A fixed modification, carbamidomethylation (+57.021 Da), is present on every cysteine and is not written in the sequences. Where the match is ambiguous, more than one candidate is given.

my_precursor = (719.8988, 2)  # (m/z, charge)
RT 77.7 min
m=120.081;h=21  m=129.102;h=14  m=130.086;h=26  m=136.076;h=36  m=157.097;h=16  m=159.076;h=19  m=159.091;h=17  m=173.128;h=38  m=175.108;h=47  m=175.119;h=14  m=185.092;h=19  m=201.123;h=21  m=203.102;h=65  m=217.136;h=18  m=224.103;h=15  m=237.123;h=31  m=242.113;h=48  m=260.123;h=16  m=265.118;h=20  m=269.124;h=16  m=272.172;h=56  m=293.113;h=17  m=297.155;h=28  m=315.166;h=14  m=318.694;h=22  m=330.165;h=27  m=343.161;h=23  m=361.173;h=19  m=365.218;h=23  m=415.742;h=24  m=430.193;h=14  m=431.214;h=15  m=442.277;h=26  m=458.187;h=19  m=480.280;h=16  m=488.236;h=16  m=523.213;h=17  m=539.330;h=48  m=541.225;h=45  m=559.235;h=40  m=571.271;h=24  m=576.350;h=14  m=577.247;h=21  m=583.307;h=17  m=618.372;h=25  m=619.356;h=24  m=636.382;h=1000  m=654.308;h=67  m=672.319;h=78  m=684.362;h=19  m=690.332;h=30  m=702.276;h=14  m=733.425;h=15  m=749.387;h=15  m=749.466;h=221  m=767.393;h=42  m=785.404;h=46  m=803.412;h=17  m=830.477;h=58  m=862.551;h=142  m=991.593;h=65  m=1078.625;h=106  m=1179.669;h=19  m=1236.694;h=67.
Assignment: TTGTSELLPPGIPR
Estimated probability: 99%
Modifications: none
Elemental formula: C63H107N17O21
Calculated monoisotopic mass: 1437.7827 Da
Bonds covered: 11 of 13
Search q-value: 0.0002
Taxon: Phaffia rhodozyma
Precursor neutral mass: 1437.783 Da
Assignments:
- 159.076: TG internal
- 175.108: a(2)
- 175.119: y(1)
- 185.092: b(2)-H2O
- 203.102: b(2)
- 242.113: b(3)-H2O
- 260.123: b(3)
- 272.172: y(2)
- 330.165: SEL internal
- 343.161: b(4)-H2O
- 361.173: b(4)
- 365.218: LPPG internal
- 430.193: b(5)-H2O
- 431.214: TSEL internal
- 442.277: y(4)
- 539.330: y(5)
- 559.235: b(6)-H2O
- 577.247: b(6)
- 619.356: y(6)-NH3
- 636.382: y(6)
- 672.319: b(7)-H2O
- 690.332: b(7)
- 749.466: y(7)
- 785.404: b(8)-H2O
- 803.412: b(8)
- 862.551: y(8)
- 991.593: y(9)
- 1078.625: y(10)
- 1179.669: y(11)
- 1236.694: y(12)

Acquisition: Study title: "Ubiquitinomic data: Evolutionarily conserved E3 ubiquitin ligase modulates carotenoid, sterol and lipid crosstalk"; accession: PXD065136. Material from Phaffia rhodozyma was analysed. The sample: strain: CBS 6938; genotype: wild type; material: cells; time: 12 h culture; extract: K-ε-GG ubiquitin remnant peptide enrichment. The digesting enzyme was trypsin. Fragmentation by HCD; spectra measured on Q Exactive HF-X.